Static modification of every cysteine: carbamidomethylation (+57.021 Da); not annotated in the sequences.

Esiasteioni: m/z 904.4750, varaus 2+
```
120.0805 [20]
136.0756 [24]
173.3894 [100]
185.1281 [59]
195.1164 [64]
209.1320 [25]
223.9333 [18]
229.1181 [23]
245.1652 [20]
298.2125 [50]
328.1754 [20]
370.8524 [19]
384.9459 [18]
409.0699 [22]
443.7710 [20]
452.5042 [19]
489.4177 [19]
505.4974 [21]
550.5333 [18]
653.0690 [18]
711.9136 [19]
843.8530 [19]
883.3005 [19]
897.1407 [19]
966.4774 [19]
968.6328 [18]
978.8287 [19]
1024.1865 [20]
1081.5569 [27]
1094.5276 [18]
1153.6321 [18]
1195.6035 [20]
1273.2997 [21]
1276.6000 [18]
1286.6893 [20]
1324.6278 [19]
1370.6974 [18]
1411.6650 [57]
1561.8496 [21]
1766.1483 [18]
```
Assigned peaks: 120.0805 Imm-F, 185.1281 b2, 229.1181 y2-H2O, 298.2125 b3, 966.4774 y8-H2O, 1081.5569 y9, 1195.6035 y10, 1286.6893 b12, 1324.6278 y11, 1411.6650 y12, 1561.8496 b14
Possible sequences: {"LALVSENPLDVLFQEV plus a sodium ion in place of a proton (+21.982 Da), site not determined": 0.90}
Observed mass: 1806.935 Da

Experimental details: Proteolytic enzyme: trypsin. Tandem mass spectra were obtained on Orbitrap Fusion by means of HCD fragmentation.